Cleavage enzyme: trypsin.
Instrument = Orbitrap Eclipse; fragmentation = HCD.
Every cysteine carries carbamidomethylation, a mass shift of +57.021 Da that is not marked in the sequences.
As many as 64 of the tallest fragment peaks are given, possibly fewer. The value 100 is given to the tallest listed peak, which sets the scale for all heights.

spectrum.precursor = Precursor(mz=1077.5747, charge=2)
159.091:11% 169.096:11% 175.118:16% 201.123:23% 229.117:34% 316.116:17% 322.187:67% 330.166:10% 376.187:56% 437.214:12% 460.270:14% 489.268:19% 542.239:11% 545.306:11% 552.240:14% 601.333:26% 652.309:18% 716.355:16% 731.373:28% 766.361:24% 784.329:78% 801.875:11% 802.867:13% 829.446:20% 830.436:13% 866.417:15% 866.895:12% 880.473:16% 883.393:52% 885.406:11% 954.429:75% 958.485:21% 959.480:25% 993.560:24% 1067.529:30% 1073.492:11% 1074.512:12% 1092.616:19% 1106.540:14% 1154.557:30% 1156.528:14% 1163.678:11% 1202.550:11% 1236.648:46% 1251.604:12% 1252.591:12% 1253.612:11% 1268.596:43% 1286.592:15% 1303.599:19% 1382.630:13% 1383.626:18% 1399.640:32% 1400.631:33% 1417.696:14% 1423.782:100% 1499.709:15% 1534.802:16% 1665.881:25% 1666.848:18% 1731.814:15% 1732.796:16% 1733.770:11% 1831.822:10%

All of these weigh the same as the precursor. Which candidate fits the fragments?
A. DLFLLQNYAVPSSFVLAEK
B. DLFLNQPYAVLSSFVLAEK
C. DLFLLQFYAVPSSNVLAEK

B (DLFLNQPYAVLSSFVLAEK). b and y ion matches: 6 for A, 11 for B and 5 for C.

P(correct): 99%
Marked peaks: 201.12: a2, 229.12: b2, 330.17: y3-NH3, 376.19: b3, 460.27: y4, 489.27: b4, 731.37: b6, 880.47: y8, 993.56: y9, 1092.62: y10, 1163.68: y11, 1423.78: y13, 1534.80: y14-NH3, 1665.88: y15